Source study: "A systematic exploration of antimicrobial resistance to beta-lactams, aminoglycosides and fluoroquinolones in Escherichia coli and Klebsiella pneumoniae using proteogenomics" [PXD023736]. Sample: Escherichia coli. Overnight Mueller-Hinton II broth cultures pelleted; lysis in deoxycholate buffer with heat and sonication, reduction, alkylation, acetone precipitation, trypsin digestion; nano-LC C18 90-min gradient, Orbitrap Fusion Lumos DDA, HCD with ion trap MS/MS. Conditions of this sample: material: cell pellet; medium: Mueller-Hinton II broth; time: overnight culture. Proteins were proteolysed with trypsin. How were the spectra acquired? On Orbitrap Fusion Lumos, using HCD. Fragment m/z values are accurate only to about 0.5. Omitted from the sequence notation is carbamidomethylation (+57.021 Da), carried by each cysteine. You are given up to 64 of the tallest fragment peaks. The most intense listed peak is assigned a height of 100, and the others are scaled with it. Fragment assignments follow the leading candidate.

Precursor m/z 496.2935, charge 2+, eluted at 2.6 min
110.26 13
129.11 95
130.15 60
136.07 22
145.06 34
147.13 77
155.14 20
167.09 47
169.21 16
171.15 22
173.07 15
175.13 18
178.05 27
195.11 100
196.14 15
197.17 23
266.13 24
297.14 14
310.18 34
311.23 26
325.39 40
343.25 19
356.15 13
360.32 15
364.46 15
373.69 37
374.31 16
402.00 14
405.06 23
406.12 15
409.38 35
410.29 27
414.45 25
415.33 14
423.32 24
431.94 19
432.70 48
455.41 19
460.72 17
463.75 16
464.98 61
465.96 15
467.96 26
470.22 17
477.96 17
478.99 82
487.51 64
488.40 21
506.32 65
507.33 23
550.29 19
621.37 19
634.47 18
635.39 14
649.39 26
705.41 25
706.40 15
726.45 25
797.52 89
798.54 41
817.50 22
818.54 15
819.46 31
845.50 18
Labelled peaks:
mz,ion
129.11,y1-H2O
147.13,y1
167.09,a2
195.11,b2
266.13,b3
325.39,b6^2+
343.25,y3
373.69,b7^2+
467.96,y8^2+
487.51,parent-H2O^2+
550.29,b5
621.37,a6
649.39,b6
726.45,y6
797.52,y7
798.54,y7 iso1
817.50,a8
845.50,b8
Match: GHAQRVPVK (prob. 0.99)
Chemical formula: C43H74N16O11 | Intensity explained: 41% | Bonds covered: 7 of 8 | Observed mass: 990.572 Da